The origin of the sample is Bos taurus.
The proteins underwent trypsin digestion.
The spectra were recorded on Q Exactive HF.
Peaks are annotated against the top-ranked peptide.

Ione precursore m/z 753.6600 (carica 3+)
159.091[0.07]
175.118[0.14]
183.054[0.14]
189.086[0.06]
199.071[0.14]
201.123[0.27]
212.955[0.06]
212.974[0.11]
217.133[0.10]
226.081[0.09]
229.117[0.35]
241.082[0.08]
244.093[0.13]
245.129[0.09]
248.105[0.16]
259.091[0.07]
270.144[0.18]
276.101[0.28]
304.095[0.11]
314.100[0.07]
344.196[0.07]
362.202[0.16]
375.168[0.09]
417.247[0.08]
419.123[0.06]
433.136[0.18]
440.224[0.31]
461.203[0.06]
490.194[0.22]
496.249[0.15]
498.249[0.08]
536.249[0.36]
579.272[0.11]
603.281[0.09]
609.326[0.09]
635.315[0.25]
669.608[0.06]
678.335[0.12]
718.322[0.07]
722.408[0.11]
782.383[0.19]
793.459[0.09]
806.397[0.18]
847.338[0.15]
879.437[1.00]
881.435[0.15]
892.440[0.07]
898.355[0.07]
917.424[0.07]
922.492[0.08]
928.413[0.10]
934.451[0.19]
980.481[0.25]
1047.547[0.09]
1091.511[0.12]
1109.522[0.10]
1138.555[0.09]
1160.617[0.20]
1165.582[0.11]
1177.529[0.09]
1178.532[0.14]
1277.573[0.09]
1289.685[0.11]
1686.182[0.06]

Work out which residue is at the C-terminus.
Lysine, written K.

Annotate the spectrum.
362.202 is y3; 536.249 is y4; 635.315 is y5; 782.383 is y6; 879.437 is y7; 440.224 is y7^2+; 980.481 is y8; 1109.522 is y9; 276.101 is b2; 375.168 is b3; 490.194 is b4; 603.281 is b5; 847.338 is b7; 344.196 is y3-H2O; 1091.511 is y9-H2O; 248.105 is a2; 201.123 is DI-CO internal; 217.133 is PF-CO internal; 229.117 is DI internal; 241.082 is EE-H2O internal; 245.129 is PF internal; 259.091 is EE internal; 304.095 is EC(+71.04) internal; 419.123 is DEC(+71.04) internal; 433.136 is EC(+71.04)E internal

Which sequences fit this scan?
TC(+71.04)VDIDEC(+71.04)EETPFVC(+71.04)SQK, probability 99%